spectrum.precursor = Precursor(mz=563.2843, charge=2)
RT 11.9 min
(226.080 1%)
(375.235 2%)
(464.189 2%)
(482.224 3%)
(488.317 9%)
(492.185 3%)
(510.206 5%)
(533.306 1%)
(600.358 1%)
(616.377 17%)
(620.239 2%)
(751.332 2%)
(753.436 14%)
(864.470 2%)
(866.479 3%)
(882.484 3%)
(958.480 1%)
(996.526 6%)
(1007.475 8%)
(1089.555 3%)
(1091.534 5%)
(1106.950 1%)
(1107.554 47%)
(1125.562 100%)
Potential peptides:
* ENEHQLSLR: 0.99
Modified residues: none
Explained intensity: 67%
From protein: Nucleophosmin (NPM1, P06748)
Protein positions: 37-45
Order not fixed by the main ion series: S7-R9
Peak identities:
* 375.235 = y3
* 488.317 = y4
* 616.377 = y5
* 753.436 = y6
* 882.484 = y7
* 996.526 = y8
* 751.332 = b6
* 864.470 = y7-H2O
* 226.080 = b2-H2O
* 492.185 = b4-H2O
* 620.239 = b5-H2O
* 1125.562 = precursor

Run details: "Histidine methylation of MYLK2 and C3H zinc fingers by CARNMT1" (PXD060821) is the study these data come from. Species listed for the study: Caenorhabditis elegans and Homo sapiens. Recorded for this sample: strain: Flp-In T-REx 293 (HEK293-derived). The proteins underwent trypsin digestion. Mass spectrometer: timsTOF Pro.